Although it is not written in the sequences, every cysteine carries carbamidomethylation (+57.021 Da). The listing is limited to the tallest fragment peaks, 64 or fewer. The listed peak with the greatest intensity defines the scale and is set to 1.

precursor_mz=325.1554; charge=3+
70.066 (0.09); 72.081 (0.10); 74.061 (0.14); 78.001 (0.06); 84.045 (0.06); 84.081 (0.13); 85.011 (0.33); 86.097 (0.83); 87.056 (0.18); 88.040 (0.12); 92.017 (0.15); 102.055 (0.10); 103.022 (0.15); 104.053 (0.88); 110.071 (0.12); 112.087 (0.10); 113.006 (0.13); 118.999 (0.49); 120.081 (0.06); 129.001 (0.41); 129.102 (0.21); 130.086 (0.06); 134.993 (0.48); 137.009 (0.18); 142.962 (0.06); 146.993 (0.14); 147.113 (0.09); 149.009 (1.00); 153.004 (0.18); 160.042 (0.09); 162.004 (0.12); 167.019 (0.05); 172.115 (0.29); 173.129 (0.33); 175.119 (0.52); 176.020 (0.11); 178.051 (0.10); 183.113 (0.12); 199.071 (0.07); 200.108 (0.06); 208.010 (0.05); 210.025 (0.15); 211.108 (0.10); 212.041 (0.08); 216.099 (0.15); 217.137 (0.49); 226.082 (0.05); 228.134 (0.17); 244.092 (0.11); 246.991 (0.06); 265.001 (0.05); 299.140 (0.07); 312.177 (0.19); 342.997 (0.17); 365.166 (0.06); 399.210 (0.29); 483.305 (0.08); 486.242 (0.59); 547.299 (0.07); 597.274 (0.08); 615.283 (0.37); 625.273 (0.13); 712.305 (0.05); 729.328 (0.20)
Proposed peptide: MLNESSHR
Match confidence: secure
Mods: none | Chemical formula: C38H64N14O14S | Calculated mass: 972.4447 Da | Share of listed intensity explained: 41% | Bonds covered: 6 of 7 | Source protein: Endoplasmic reticulum transmembrane helix translocase (SPF1, P39986) | Taxon: Saccharomyces cerevisiae | Order not shown by the fragments: M1-L2
Annotated peaks:
mz,ion
104.05,imm(M)
86.10,imm(L/I)
486.24,y4
175.12,y1
217.14,a2
615.28,y5
399.21,y3
729.33,y6
312.18,y2
87.06,imm(N)
110.07,imm(H)
102.06,imm(E)
112.09,imm(R-NH3)
597.27,y5-H2O
299.14,y5-H2O^2+
84.05,imm(E-H2O)
365.17,y6^2+
200.11,y3^2+
712.31,y6-NH3

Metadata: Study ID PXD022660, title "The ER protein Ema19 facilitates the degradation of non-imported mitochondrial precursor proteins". The study covers Chlamydomonas reinhardtii and Saccharomyces cerevisiae. Sample details: material: cell lysate; medium: full medium with 2% glucose; extract: GFP-Trap co-immunoprecipitation, on-bead tryptic digest. Proteins were cut into peptides with trypsin. Tandem mass spectra were obtained on Q Exactive HF. Where isotope peaks gave a fragment's charge, it was converted to its singly charged m/z.